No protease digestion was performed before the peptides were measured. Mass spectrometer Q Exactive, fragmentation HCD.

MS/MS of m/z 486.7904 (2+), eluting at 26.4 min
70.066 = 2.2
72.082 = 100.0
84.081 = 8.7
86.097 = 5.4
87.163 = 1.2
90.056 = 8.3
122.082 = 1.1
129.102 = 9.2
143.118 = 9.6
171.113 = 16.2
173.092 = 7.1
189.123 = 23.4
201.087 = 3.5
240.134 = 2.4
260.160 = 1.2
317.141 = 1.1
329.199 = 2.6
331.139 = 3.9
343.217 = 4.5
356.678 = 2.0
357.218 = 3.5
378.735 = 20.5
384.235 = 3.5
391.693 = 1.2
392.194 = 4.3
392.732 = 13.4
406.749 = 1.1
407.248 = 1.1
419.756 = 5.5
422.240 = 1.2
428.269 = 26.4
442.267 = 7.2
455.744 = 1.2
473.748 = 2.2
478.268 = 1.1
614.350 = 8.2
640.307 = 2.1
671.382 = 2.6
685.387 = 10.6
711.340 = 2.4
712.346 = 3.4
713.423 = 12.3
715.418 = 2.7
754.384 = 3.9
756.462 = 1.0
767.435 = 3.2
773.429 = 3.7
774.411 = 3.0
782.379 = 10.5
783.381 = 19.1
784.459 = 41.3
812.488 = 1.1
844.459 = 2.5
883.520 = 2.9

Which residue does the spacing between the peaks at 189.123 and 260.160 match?
The spacing comes out at 71.037. That corresponds to alanine (A), residue mass 71.037.

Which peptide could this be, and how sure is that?
KEKEVVAVA
How sure: 99%

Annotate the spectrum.
- 72.082: Imm-V
- 784.459: b_7
- 189.123: y_2
- 171.113: y_2-H2O
- 392.732: b_7^2
- 713.423: b_6
- 84.081: Imm-K-NH3
- 90.056: y_1
- 614.350: b_5
- 442.267: b_8^2
- 357.218: b_6^2
- 767.435: b_7-NH3
- 883.520: b_8
- 240.134: b_2-H2O
- 260.160: y_3
- 478.268: prec-NH3^2
- 756.462: a_7

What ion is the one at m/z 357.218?
Peak at m/z 357.218, assigned b_6^2: the first 6 residues (KEKEVV), charge 2+.